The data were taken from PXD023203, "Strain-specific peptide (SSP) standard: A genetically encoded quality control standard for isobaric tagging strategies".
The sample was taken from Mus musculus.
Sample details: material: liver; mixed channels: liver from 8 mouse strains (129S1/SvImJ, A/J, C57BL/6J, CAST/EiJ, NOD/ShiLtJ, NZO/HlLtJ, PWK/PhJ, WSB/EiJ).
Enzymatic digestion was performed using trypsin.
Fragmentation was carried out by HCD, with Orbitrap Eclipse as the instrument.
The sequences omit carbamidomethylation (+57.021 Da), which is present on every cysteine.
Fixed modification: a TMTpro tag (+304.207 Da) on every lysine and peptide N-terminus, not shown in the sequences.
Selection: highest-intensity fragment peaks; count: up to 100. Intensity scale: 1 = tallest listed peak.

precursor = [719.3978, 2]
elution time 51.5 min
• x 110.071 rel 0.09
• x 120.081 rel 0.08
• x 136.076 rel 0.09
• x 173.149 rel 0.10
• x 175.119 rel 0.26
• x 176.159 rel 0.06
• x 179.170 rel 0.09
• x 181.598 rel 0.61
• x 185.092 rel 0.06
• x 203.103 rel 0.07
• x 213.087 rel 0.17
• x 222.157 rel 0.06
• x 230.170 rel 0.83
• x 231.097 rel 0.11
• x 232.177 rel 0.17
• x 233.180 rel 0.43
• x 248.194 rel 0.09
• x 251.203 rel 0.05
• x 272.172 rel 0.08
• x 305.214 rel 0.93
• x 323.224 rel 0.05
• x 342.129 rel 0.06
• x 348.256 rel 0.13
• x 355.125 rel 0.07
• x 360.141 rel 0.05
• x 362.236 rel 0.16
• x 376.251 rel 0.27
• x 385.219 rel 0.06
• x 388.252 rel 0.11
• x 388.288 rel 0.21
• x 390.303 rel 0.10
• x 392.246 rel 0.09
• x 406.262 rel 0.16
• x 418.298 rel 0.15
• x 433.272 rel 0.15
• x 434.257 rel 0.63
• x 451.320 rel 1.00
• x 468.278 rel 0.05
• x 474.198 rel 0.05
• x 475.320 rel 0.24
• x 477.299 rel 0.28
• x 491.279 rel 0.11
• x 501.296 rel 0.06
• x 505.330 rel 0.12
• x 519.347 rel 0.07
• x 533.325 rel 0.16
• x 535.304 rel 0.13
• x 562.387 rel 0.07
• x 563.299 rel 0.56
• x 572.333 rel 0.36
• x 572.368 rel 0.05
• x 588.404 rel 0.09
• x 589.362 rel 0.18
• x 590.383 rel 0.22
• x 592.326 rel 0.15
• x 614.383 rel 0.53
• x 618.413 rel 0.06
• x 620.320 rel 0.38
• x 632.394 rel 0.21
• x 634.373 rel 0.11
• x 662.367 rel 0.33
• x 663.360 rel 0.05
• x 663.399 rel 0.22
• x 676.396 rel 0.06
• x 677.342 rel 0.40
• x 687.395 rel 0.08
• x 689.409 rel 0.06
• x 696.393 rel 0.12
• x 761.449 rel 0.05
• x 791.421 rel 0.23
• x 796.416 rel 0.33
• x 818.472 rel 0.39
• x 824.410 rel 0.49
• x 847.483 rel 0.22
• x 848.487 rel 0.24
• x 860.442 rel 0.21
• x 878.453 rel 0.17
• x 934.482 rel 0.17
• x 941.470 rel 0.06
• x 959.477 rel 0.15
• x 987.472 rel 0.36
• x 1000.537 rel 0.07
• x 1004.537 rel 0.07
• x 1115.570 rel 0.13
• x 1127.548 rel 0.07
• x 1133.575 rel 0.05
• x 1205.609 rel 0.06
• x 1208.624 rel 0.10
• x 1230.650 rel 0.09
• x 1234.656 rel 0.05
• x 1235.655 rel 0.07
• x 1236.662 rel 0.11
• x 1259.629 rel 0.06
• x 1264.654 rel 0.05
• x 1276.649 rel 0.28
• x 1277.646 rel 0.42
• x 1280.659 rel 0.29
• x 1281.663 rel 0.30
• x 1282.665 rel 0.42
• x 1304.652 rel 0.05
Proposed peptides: {"T(+27.99)GEGFYK": "good, 90%"}
Modified residues: formylation on T1
Chemical formula: C54[13C]14H102N10[15N]4O19
Monoisotopic mass: 1436.7797 Da
Intensity explained: 33%
Bonds covered: 6 of 6
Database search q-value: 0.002
Observed mass: 1436.781 Da
Order not shown by the fragments: none
Labelled peaks:
imm(F): 120.081
imm(Y): 136.076
tag ion: 305.214
a1: 406.262
b1: 434.257
y1: 451.320
b2: 491.279
a3: 592.326
y2: 614.383
b3: 620.320
b4: 677.342
y3: 761.449
a5: 796.416
y4: 818.472
b5: 824.410
a6: 959.477
b6: 987.472
y6: 1004.537